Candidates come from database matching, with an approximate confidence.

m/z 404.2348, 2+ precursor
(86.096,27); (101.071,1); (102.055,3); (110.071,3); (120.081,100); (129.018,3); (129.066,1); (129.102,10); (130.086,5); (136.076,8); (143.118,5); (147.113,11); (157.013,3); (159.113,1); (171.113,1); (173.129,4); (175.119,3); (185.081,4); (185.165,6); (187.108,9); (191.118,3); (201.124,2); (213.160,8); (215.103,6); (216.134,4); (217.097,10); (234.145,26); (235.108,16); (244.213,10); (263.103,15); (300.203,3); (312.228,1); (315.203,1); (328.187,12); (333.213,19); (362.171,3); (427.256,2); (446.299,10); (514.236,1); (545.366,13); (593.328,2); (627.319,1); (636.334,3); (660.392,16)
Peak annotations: L/I immonium at 86.096; F immonium at 120.081; y1-H2O at 129.102; y1-NH3 at 130.086; y1 at 147.113; int. VS-CO at 159.113; int. VI-CO at 185.165; int. VS at 187.108; int. VI at 213.160; int. DV at 215.103; y2-H2O at 216.134; y2 at 234.145; a2 at 235.108; b2 at 263.103; int. VIV at 312.228; y3-H2O at 315.203; int. DVI at 328.187; y3 at 333.213; b3 at 362.171; int. DVIV at 427.256; y4 at 446.299; y5 at 545.366; y6 at 660.392
Leading candidate: FDVIVSK - very high
Mods: none
Backbone bonds with an ion: 6 of 6
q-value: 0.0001
Protein: Protein kinase, putative (EHI_103810, C4LVM3)
Residues: 386-392
Species: Entamoeba histolytica
Neutral mass: 806.455 Da
Residues whose order the peaks leave open: none

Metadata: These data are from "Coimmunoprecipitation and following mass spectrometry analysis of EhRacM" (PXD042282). Source species: Entamoeba histolytica HM-1:IMSS. Digestion of the proteins employed trypsin. The peptides were measured on Orbitrap Fusion Lumos.